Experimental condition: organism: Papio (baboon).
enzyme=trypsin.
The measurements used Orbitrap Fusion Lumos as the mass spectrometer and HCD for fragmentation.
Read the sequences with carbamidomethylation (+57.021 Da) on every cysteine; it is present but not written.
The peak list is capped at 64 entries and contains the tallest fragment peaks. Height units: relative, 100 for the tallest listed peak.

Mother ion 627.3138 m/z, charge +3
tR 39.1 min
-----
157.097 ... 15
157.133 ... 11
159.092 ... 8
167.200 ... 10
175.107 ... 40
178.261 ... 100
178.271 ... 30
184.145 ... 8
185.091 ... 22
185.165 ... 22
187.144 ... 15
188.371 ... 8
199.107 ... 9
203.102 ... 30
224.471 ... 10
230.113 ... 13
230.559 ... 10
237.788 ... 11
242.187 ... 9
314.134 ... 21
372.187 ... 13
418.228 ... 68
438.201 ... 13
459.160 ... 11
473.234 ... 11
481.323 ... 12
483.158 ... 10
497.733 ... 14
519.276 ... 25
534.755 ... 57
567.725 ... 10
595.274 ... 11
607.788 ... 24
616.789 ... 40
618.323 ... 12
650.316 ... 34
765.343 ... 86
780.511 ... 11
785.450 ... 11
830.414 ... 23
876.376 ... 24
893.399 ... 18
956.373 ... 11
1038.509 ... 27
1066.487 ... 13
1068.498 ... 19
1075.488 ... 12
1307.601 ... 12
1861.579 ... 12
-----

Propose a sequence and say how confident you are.
1) TTELKLEATQDMTPSSK - very high

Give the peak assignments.
175.107 = a2; 185.091 = b2-18; 199.107 = int. TP; 203.102 = b2; 230.113 = int. TQ; 242.187 = int. LK; 314.134 = b3-18; 418.228 = y4; 438.201 = y8-18(2+); 497.733 = y9(2+); 519.276 = y5; 650.316 = y6; 765.343 = y7; 830.414 = y15-18(2+); 876.376 = y8-17; 893.399 = y8; 1307.601 = y12

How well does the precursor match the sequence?
The error is -2.6 ppm, given a calculated m/z of 627.3154.

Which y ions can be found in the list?
y4, y5, y6, y7, y8, y9 and y12.